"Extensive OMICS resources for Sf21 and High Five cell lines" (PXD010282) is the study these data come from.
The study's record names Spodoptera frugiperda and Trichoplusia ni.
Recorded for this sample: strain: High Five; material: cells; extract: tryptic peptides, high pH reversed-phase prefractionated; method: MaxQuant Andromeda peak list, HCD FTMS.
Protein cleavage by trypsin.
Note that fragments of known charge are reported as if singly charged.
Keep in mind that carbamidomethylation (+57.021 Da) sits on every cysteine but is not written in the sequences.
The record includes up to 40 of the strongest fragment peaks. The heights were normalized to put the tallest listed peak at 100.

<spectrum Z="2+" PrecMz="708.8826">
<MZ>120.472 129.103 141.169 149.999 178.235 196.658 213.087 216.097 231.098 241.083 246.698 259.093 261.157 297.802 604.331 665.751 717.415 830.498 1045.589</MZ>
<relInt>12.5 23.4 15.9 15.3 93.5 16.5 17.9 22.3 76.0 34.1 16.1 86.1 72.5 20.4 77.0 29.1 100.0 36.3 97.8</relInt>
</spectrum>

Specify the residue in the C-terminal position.
Lysine (K).

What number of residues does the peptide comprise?
12 amino acid residues.

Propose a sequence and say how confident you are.
1) EELSQLLTEINK (0.99)

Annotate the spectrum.
261.157: y2 +NK
604.331: y5 +TEI
717.415: y6 +L
830.498: y7 +L
1045.589: y9 +SQ
259.093: b2 +EE
129.103: y1-H2O
241.083: b2-H2O
231.098: a2
216.097: int(SQ)

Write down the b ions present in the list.
b2.